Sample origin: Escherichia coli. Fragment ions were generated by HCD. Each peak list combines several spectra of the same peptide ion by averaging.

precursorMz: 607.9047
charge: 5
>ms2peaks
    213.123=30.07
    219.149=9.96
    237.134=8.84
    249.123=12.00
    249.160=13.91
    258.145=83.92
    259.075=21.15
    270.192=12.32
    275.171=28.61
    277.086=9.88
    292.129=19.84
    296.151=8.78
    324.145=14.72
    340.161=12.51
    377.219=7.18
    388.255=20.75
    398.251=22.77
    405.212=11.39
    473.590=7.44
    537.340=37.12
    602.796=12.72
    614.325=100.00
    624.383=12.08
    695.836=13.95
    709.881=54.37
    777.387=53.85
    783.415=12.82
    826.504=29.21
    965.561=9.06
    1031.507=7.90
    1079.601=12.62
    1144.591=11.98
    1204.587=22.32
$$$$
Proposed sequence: RLQTDYLDLYQVHWPQRPTNC(cam)FGK
Certainty: probable
Mods: carbamidomethylation on C21
Formula: C137H203N39O38S
Matched intensity: 33%
Bond coverage: 6 of 23
Protein: Protein tas (tas, P0A9T4)
Residues: 120-143
Protein's organism: Escherichia coli
Residues whose order the peaks leave open: R1-L2, T4-D5, L7-H13, P15-K24
Explained peaks: 270.19 -> b2 | 398.25 -> b3 | 405.21 -> int LYQ | 602.80 -> y10^2 | 614.33 -> b5 | 695.84 -> y11^2 | 777.39 -> b6 | 1204.59 -> y10